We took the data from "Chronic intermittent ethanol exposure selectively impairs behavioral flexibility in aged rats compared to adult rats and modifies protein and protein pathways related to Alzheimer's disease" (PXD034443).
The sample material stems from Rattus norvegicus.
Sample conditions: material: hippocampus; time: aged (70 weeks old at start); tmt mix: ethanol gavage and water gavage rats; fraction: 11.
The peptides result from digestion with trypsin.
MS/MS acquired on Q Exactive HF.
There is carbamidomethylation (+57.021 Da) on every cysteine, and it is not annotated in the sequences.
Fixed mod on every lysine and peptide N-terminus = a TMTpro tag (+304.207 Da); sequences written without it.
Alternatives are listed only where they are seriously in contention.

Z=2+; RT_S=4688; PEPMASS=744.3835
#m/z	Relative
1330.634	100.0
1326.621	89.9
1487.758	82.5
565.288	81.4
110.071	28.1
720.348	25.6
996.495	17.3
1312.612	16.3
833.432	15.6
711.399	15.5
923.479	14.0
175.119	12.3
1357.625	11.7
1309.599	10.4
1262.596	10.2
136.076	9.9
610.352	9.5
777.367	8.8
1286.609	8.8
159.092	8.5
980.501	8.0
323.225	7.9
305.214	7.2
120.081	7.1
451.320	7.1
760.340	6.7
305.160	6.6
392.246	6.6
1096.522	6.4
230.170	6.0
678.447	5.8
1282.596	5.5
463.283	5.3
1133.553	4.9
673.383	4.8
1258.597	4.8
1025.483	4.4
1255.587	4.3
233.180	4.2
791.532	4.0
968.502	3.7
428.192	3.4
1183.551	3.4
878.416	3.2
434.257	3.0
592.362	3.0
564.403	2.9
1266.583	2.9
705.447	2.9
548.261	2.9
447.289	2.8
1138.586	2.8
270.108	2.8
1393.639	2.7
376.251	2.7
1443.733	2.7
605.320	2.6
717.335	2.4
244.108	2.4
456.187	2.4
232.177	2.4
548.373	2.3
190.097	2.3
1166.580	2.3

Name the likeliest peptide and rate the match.
SAFTPDGWFR (0.99)

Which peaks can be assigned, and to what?
120.08: imm(F), 159.09: imm(W), 175.12: y1+, 270.11: internal PDG, 305.16: y2-NH3+, 305.21: cleaved tag, 392.25: b1+, 456.19: internal PDGW, 463.28: b2+, 548.26: y4-NH3+, 565.29: y4+, 610.35: b3+, 711.40: b4+, 760.34: y6-NH3+, 777.37: y6+, 878.42: y7+, 923.48: b6+, 980.50: b7+, 1025.48: y8+, 1096.52: y9+, 1138.59: a8+, 1166.58: b8+, 1487.76: prec+

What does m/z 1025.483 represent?
m/z 1025.483: y8+, the last 8 residues (FTPDGWFR), charge 1+.

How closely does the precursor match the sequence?
The error is -0.3 ppm, given a calculated m/z of 744.3838.

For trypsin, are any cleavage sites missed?
No missed cleavages.